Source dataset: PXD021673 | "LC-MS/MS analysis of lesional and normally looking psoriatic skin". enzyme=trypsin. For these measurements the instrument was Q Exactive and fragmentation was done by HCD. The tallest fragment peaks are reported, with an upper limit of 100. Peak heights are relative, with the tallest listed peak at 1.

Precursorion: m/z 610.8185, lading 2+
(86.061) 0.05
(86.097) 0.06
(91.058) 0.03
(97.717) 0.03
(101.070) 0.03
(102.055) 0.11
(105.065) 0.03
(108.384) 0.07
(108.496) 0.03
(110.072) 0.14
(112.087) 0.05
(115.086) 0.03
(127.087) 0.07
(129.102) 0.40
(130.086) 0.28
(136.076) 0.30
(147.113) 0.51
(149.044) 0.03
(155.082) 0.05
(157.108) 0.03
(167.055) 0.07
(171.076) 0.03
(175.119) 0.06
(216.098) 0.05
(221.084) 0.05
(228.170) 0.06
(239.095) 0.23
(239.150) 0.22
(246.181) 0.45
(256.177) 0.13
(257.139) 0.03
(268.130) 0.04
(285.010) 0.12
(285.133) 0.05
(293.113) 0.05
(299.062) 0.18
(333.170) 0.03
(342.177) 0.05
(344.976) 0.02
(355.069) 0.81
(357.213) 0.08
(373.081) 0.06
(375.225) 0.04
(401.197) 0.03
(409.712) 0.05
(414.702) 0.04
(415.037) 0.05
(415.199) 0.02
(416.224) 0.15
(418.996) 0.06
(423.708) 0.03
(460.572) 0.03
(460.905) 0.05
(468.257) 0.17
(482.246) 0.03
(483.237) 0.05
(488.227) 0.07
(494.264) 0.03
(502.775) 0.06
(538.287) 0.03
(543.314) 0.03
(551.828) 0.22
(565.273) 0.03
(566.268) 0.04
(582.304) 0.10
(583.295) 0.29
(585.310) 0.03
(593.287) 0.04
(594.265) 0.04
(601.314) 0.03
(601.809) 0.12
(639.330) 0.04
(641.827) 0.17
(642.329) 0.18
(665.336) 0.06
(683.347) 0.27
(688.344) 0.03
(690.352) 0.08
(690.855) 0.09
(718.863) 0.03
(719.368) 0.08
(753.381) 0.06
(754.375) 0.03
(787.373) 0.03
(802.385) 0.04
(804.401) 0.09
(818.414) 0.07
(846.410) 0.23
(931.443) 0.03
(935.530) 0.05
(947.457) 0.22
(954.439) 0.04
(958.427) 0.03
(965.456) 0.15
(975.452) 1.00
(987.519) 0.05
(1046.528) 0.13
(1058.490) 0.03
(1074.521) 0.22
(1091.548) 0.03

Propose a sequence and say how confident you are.
VRPDNTYEVK (secure)

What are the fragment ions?
102.06 → imm E
112.09 → imm R-NH3
129.10 → y1-H2O+
130.09 → y1-NH3+
136.08 → imm Y
147.11 → y1+
216.10 → int NT
228.17 → y2-H2O+
239.15 → b2-NH3+
246.18 → y2+
256.18 → b2+
293.11 → int YE
333.17 → b6-H2O++
342.18 → b6++
357.21 → y3-H2O+
375.23 → y3+
414.70 → b7-H2O++
415.20 → b7-NH3++
423.71 → b7++
468.26 → b4+
483.24 → y8++
488.23 → b8++
538.29 → y4+
565.27 → b5-NH3+
582.30 → b5+
601.81 → precursor-H2O++
639.33 → y5+
665.34 → b6-H2O+
683.35 → b6+
753.38 → y6+
818.41 → a7+
846.41 → b7+
947.46 → a8+
958.43 → b8-NH3+
965.46 → y8+
975.45 → b8+
1046.53 → a9+
1074.52 → b9+